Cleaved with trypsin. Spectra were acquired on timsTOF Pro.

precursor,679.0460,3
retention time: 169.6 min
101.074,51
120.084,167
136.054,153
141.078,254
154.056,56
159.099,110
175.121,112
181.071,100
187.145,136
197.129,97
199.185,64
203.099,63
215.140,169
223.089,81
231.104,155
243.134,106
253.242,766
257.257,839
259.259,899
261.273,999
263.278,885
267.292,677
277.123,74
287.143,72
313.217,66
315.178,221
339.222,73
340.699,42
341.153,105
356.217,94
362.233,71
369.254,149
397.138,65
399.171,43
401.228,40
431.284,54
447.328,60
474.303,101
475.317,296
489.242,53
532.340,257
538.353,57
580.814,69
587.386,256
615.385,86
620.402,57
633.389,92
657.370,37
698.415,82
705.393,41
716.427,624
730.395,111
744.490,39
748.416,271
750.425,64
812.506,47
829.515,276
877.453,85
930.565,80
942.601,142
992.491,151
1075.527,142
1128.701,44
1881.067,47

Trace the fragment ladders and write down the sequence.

For precursor m/z 679.0460 and charge 3+: neutral mass 2034.116 Da.

Start at 19.018 (water plus a proton) and follow the y series from the C-terminus:
y1 175.121: +156.103 = R
y ion 474.303: +299.182 = possibly L/I + W
y ion 587.386: +113.083 = L/I
y ion 716.427: +129.041 = E
y ion 829.515: +113.088 = L/I
y ion 942.601: +113.086 = L/I
Interval from the last y ion to the full peptide (MH+): 1092.52 = a stretch of undetermined residues

Starting from a proton (1.007), the b series reads from the N-terminus:
b1 362.233: +361.226 = G with the terminal +304.21
b2 475.317: +113.084 = L/I
b3 532.340: +57.023 = G
b4 633.389: +101.049 = T
b5 748.416: +115.027 = D
b6 877.453: +129.037 = E
b7 992.491: +115.038 = D

Across the two ladders, b 992.491 to the complement of y 942.601: 101.04 = T

Partial sequence: [TMTpro]-GLGTDEDTLLEL[gap 299.182]R. Leu and Ile weigh the same, so both are written L.

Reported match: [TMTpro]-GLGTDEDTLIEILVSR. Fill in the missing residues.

LVS weighs 299.185, for the gap of 299.182.
Calculated mass 2034.117 Da; observed 2034.116 Da.

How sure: 0.99
Assigned peaks:
- y1, 175.121
- LIE internal, 356.217
- b1, 362.233
- a2, 447.328
- y4, 474.303
- b2, 475.317
- b3, 532.340
- y5, 587.386
- b4-H2O, 615.385
- b4, 633.389
- y6-H2O, 698.415
- y6, 716.427
- b5-H2O, 730.395
- b5, 748.416
- y7, 829.515
- b6, 877.453
- y8, 942.601
- b7, 992.491
- b8-H2O, 1075.527